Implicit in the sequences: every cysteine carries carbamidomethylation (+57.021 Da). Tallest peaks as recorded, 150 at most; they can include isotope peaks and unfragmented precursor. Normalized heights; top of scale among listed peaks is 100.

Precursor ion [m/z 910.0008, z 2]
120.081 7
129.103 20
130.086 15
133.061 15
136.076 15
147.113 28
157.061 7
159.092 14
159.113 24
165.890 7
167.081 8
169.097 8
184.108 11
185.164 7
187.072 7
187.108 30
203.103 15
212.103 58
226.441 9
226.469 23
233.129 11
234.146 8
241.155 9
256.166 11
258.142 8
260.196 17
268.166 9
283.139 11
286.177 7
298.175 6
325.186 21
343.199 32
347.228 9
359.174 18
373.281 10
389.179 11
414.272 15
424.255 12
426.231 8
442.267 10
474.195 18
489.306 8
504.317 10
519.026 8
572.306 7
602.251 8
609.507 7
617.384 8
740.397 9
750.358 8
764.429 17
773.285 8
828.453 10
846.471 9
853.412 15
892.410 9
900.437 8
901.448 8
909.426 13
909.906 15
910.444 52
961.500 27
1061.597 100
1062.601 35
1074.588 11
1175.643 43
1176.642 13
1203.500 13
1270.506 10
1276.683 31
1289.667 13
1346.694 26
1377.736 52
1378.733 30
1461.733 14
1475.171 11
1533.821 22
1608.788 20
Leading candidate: SVVGVTTNPSIFQAALSK
Probability correct: 99%
PTMs: none
Monoisotopic mass: 1817.9887 Da
Share of listed intensity explained: 55%
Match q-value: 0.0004
Observed mass: 1817.987 Da
Fragment annotation: {"147.113": "y1", "234.146": "y2", "347.228": "y3", "489.306": "y5", "764.429": "y7", "1061.597": "y10", "1175.643": "y11", "1276.683": "y12", "1377.736": "y13", "1533.821": "y15", "187.108": "b2", "286.177": "b3", "343.199": "b4", "442.267": "b5", "129.103": "y1-H2O", "130.086": "y1-NH3", "169.097": "b2-H2O", "268.166": "b3-H2O", "325.186": "b4-H2O", "424.255": "b5-H2O", "740.397": "b8-H2O", "159.113": "a2", "414.272": "a5", "184.108": "int NP-CO", "203.103": "int TT", "212.103": "int NP", "256.166": "int VVG", "298.175": "int PSI", "120.081": "immonium F", "1062.601": "y10 M+1", "1176.642": "y11 M+1", "1378.733": "y13 M+1"}

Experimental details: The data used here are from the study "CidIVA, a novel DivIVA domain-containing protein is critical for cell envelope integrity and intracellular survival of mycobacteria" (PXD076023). The study examines the function of DivIVA-domain proteins of Mycobacterium smegmatis, here the interaction partners of Msm5083 in lipid biogenesis. Anti-FLAG immunoprecipitates from a strain expressing 3XFLAG-tagged Msm5083 and from a control strain carrying the empty 3XFLAG vector, both grown 12 h, were compared in four biological replicates each. Experimental condition: organism: Mycobacterium smegmatis; material: cell lysate immunoprecipitate; treatment: anti-FLAG pull-down; time: 12 h growth. Protease: trypsin. MS2 spectra: HCD, acquired on orbitrap.